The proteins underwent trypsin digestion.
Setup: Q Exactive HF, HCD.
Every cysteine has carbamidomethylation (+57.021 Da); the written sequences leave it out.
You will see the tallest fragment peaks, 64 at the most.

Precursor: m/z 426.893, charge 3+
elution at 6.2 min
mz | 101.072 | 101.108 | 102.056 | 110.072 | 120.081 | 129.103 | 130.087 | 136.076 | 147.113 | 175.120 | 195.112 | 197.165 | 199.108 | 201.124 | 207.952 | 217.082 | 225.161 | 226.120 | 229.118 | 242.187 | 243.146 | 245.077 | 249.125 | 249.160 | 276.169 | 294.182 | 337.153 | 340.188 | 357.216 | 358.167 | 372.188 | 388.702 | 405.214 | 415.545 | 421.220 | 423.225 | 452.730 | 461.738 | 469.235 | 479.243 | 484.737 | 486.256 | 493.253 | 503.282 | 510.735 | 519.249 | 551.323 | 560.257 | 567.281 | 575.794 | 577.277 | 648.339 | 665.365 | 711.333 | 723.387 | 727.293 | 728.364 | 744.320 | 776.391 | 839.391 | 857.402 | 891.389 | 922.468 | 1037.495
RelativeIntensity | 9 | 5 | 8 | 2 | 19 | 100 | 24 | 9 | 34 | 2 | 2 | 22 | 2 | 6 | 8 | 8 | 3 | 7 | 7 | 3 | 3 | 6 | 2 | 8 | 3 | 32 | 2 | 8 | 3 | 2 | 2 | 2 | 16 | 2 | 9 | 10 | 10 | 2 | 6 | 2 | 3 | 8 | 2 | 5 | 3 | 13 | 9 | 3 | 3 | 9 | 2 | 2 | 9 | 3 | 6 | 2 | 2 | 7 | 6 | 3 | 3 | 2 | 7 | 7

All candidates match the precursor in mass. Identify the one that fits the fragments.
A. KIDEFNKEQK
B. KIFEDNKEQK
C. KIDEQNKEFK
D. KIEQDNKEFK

It is C, KIDEQNKEFK. Totals of matched b and y ions: 9 for A, 5 for B, 15 for C and 11 for D.

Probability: 0.99
Matched peaks:
  129.103 y1-H2O
  147.113 y1
  294.182 y2
  130.087 y1-NH3
  120.081 immonium F
  405.214 y3-H2O
  519.249 y8^2
  423.225 y3
  452.730 y7-H2O^2
  575.794 y9^2
  551.323 y4
  101.072 immonium Q
  665.365 y5
  421.220 parent-NH3^3
  102.056 immonium E
  217.082 int DE-CO
  486.256 b4
  340.188 b3-NH3
  1037.495 y8
  922.468 y7
  229.118 int ID
  201.124 int ID-CO
  245.077 int DE
  776.391 y6-NH3
  469.235 b4-NH3
  101.108 a1
  243.146 int NK
  276.169 y4^2
  357.216 b3
  711.333 b6-NH3
  567.281 y9-NH3^2
  510.735 y8-NH3^2
  242.187 b2
  225.161 b2-NH3
  484.737 b8-NH3^2
  648.339 y5-NH3
  372.188 int NKE
  461.738 y7^2
  493.253 b8^2
  728.364 b6
  388.702 y6-NH3^2